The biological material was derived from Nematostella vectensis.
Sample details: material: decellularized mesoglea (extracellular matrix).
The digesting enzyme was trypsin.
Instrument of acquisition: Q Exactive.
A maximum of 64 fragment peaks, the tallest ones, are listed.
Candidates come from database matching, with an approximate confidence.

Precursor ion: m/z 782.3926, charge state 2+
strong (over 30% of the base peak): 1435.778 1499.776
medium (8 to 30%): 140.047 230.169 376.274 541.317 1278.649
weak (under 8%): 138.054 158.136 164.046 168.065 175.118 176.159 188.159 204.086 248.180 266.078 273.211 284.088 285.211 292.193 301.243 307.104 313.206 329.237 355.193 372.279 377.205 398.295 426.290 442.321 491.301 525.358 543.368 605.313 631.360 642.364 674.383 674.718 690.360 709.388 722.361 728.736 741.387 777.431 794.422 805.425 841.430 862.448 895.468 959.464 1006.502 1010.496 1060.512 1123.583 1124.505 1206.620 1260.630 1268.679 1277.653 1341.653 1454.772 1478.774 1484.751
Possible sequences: {"[TMT6plex]-M[Oxidation]IDTYGM[Oxidation]DK[TMT6plex]": "90%"}
Intensity explained: 25%
Bonds covered: 4 of 8
Source protein: VWFA domain-containing protein (NEMVEDRAFT_v1g207953, A7S7E3)
Location: 4462-4470
Assignments:
230.17  intact tag
376.27  y1
377.21  b1
426.29  b2-CH4SO
491.30  y2
541.32  b3-CH4SO
605.31  b3
631.36  y4-CH4SO
642.36  b4-CH4SO
794.42  y5-CH4SO
805.43  b5-CH4SO
862.45  b6-CH4SO
895.47  y6-CH4SO
959.46  y6
1010.50  y7-CH4SO
1123.58  y8-CH4SO
1124.51  b8-CH4SO